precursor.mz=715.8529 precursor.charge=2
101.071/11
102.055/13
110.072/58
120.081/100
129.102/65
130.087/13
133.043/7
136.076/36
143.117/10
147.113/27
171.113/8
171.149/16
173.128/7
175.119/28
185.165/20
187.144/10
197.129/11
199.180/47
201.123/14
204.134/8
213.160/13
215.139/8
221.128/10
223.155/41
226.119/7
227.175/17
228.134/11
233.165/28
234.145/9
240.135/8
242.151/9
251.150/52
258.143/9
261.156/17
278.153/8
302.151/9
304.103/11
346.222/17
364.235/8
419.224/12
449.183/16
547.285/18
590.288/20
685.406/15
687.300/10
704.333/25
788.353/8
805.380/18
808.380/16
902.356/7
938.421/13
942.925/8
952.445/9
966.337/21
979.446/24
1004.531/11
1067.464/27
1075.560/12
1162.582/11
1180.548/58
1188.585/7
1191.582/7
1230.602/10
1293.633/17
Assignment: HLIEEFDIGSDR, 90%
Molecular formula: C62H95N17O22; Calculated mass: 1429.6838 Da; Precursor mass error: +5.2 ppm; Share of listed intensity explained: 39%; Cleavages seen: 6 of 11; Protein: VWFA domain-containing protein (pdam_00007340, A0A3M6V1K1); Neutral mass: 1429.691 Da; Residues whose order the peaks leave open: E5-D7, I8-D11
Ion assignments: 175.119 y1, 547.285 y5, 938.421 y8, 1067.464 y9, 1180.548 y10, 1293.633 y11, 251.150 b2, 364.235 b3, 346.222 b3-H2O, 223.155 a2, 240.135 IGS-H2O internal, 258.143 IGS internal, 102.055 imm E, 110.072 imm H, 120.081 imm F
Another precursor seems to contribute: IIPGFM(ox)C(cam)QGGDFTNGNGTGGK (3+, m/z 715.32): 147.113 y1, 204.134 y2, 227.175 b2, 261.156 y3, 419.224 y5, 590.288 y7, 704.333 y8, 805.380 y9, 952.445 y10

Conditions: The sample was sourced from Pocillopora acuta. Sample details: material: whole larvae (pool of 10); time: stage 4 settler. Enzymatic digestion was performed using trypsin. Mass spectrometer: Q Exactive HF. Fragmentation method: HCD.